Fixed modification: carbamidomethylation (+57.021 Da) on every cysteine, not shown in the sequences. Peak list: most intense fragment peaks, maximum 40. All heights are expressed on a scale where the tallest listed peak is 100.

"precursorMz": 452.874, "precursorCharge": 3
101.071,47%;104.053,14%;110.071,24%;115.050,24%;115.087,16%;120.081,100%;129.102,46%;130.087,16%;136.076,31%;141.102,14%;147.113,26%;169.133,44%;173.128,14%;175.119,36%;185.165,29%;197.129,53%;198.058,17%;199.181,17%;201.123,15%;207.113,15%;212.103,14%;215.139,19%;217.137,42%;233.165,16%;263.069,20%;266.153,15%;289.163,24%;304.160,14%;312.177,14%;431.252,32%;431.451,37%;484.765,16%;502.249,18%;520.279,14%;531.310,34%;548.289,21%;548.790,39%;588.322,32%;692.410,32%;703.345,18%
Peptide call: LMM(+15.99)DFDGK(+114.04)NR, probability 70%; else LM(+15.99)MDFDGK(+114.04)NR, probability 25%
Protein match: RNA-binding protein 47 (Rbm47, Q91WT8)
Location: 102-111
Neutral mass: 1355.600 Da
Peak annotations, taking the likeliest candidate:
120.08,F immonium
217.14,a2
175.12,y1
588.32,y4
289.16,y2
703.35,y5
266.15,y3++
104.05,M immonium

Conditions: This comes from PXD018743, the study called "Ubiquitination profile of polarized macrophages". Species sampled: Mus musculus. Experimental condition: material: macrophages; treatment: vehicle (PBS); extract: K-ε-GG ubiquitin remnant peptide enrichment. Digestion: trypsin. Instrument and fragmentation method: Q Exactive, HCD.